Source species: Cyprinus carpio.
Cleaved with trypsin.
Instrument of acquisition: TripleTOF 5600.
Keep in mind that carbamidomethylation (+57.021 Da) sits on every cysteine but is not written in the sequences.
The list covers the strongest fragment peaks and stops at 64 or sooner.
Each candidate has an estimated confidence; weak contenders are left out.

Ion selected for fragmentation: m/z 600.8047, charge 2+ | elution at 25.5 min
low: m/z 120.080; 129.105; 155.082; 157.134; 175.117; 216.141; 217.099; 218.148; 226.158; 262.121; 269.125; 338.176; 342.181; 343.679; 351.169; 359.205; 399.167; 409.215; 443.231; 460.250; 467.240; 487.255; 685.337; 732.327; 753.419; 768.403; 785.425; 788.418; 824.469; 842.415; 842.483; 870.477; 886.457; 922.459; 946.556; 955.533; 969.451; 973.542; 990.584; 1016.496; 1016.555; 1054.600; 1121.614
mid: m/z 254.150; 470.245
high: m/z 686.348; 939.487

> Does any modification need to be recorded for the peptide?
No, none.

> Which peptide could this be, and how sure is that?
FNPGVPETPSR - firm

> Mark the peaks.
175.117 is y1; 359.205 is y3; 460.250 is y4; 686.348 is y6; 343.679 is y6(2+); 785.425 is y7; 939.487 is y9; 470.245 is y9(2+); 262.121 is b2; 842.415 is b8; 342.181 is y3-NH3; 443.231 is y4-NH3; 768.403 is y7-NH3; 922.459 is y9-NH3; 399.167 is b4-NH3; 155.082 is int. PG; 254.150 is int. PGV; 269.125 is int. NPG; 120.080 is imm. F

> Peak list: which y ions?
y1, y3, y4, y6, y7 and y9.

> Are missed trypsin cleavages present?
It has none.